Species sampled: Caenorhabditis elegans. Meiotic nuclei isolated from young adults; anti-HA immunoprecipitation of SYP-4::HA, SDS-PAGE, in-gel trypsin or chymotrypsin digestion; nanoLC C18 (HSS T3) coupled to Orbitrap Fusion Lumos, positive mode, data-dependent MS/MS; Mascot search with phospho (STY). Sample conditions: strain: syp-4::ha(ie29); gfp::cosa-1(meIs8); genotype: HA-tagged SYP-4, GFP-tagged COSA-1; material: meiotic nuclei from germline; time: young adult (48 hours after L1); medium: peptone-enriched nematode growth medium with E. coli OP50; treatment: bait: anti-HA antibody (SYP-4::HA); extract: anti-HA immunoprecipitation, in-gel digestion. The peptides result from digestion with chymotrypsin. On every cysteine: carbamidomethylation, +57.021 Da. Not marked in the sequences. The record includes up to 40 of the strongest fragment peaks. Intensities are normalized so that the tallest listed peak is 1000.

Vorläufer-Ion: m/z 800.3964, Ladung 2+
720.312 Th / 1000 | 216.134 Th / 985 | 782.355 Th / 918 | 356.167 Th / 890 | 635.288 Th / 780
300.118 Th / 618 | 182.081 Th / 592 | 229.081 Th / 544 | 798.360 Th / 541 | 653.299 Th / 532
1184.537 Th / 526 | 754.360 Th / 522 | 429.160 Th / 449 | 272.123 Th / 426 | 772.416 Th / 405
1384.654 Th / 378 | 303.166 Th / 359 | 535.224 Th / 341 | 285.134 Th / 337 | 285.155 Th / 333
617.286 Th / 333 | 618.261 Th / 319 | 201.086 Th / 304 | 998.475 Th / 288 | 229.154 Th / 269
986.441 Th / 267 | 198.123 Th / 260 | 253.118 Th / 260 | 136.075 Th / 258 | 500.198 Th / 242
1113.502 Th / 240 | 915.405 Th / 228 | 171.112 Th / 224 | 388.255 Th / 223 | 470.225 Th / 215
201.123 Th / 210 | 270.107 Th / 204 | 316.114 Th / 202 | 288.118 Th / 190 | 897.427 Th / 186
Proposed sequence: SKSLADTVKGDTSGAY, secure
Modified residues: none; Molecular formula: C67H110N18O27; Calculated mass: 1598.7788 Da; Precursor mass error: -0.3 ppm; Backbone bonds with an ion: 9 of 15; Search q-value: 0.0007; Precursor neutral mass: 1598.778 Da; Order not fixed by the main ion series: S1-K2, K9-G14
Peaks accounted for: 216.134 [b2] | 182.081 [y1] | 798.360 [y8] | 1184.537 [y12] | 1384.654 [y14] | 303.166 [b3] | 285.155 [b3-H2O] | 998.475 [y10] | 198.123 [b2-H2O] | 253.118 [y2] | 136.075 [imm Y] | 1113.502 [y11] | 270.107 [ADT-H2O internal] | 288.118 [ADT internal] | 897.427 [y9]